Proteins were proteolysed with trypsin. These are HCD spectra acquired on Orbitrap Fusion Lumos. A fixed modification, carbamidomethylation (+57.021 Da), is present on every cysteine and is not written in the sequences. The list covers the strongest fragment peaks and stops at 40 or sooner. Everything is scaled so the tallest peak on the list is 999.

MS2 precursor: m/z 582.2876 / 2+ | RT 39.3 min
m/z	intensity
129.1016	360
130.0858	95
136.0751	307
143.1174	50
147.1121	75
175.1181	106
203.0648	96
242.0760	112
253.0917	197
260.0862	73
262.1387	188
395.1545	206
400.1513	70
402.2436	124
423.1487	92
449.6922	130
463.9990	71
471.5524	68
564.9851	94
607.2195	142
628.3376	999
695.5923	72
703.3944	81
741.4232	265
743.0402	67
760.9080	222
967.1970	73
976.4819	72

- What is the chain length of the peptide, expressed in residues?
  The peptide has 10 residues.

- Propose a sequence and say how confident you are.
  DSGYLPELNR (confidence 99%)

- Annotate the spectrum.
  136.0751	imm Y
175.1181	y1
203.0648	b2
242.0760	b3-H2O
260.0862	b3
395.1545	a4
402.2436	y3
423.1487	b4
628.3376	y5
741.4232	y6